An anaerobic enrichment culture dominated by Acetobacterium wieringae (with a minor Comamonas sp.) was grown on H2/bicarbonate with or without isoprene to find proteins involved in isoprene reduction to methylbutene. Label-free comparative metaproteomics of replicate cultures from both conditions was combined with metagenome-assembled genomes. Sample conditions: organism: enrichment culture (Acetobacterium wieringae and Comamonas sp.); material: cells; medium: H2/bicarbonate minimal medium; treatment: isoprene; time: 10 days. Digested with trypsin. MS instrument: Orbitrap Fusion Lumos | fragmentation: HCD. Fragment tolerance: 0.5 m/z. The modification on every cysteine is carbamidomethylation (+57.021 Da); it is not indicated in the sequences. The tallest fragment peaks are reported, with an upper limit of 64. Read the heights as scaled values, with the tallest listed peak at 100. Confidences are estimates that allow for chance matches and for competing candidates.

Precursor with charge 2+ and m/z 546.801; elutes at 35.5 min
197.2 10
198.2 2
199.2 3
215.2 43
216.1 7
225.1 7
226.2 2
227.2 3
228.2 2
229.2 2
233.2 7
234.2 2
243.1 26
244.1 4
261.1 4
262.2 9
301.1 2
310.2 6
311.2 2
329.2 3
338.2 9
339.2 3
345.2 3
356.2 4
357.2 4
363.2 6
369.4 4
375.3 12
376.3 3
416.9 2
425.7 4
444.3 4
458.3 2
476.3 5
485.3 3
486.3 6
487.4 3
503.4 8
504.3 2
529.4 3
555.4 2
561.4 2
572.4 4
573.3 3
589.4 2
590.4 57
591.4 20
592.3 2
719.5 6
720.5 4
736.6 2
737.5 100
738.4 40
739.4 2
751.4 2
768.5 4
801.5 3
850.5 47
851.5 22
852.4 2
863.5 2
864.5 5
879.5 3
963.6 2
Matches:
1. ELIFSQLDK - 0.99
Formula: C50H81N11O16 | Order not shown by the fragments: S5-Q6, D8-K9
Annotated peaks:
197.2 10 unassigned
198.2 2 unassigned
199.2 3 unassigned
215.2 43 a2
216.1 7 unassigned
225.1 7 b2-H2O
226.2 2 unassigned
227.2 3 unassigned
228.2 2 unassigned
229.2 2 unassigned
233.2 7 unassigned
234.2 2 unassigned
243.1 26 b2
244.1 4 unassigned
261.1 4 unassigned
262.2 9 y2
301.1 2 unassigned
310.2 6 unassigned
311.2 2 unassigned
329.2 3 unassigned
338.2 9 b3-H2O
339.2 3 unassigned
345.2 3 unassigned
356.2 4 b3
357.2 4 unassigned
363.2 6 unassigned
369.4 4 unassigned
375.3 12 y3
376.3 3 y3 isotope
416.9 2 unassigned
425.7 4 unassigned
444.3 4 unassigned
458.3 2 unassigned
476.3 5 unassigned
485.3 3 unassigned
486.3 6 unassigned
487.4 3 unassigned
503.4 8 y4 or b4
504.3 2 unassigned
529.4 3 unassigned
555.4 2 unassigned
561.4 2 unassigned
572.4 4 unassigned
573.3 3 unassigned
589.4 2 unassigned
590.4 57 y5
591.4 20 y5 isotope
592.3 2 unassigned
719.5 6 y6-H2O
720.5 4 unassigned
736.6 2 unassigned
737.5 100 y6
738.4 40 y6 isotope
739.4 2 unassigned
751.4 2 unassigned
768.5 4 unassigned
801.5 3 unassigned
850.5 47 y7
851.5 22 y7 isotope
852.4 2 unassigned
863.5 2 unassigned
864.5 5 unassigned
879.5 3 unassigned
963.6 2 y8